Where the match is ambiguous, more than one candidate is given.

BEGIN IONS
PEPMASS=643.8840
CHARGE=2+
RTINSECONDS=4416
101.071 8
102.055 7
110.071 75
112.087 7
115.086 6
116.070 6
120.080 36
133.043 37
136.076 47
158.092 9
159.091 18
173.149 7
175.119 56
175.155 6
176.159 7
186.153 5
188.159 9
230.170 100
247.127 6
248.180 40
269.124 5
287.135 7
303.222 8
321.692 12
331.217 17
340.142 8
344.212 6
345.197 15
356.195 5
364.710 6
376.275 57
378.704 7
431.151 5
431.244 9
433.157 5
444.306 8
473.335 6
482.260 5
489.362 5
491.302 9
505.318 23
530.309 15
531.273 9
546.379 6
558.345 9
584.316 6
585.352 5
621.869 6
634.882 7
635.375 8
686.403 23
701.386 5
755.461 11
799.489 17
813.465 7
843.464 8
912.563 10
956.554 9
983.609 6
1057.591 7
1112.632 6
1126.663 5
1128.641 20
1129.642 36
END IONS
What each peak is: 175.119 is y1; 843.464 is y7; 956.554 is y8; 331.217 is b1; 444.306 is b2; 558.345 is b3; 686.403 is b4; 799.489 is b5; 912.563 is b6; 983.609 is b7; 158.092 is y1-NH3; 287.135 is y2-NH3; 303.222 is a1; 634.882 is p-H2O²⁺; 635.375 is p-NH3²⁺; 356.195 is int. INQ; 101.071 is imm. Q; 102.055 is imm. E; 112.087 is imm. R-NH3; 230.170 is tag ion
Proposed peptides:
1. [TMT6plex]-TINQLLAER | confident
PTMs: a TMT 6/10/11-plex tag on the N-terminus
Molecular formula: C53[13C]4H100N15[15N]O17
Monoisotopic mass: 1285.7557 Da
Mass error: -1.7 ppm
Matched intensity: 34%
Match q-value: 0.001
Protein's organism: Bos taurus
Stretches of unproven order: none

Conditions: Material from Bos taurus was analysed. Sample conditions: material: serum; time: 12-24 h after calving; mixed groups: retained placenta and physiologic puerperium samples plus pooled internal standard. The digesting enzyme was trypsin. Spectrometer: Q Exactive.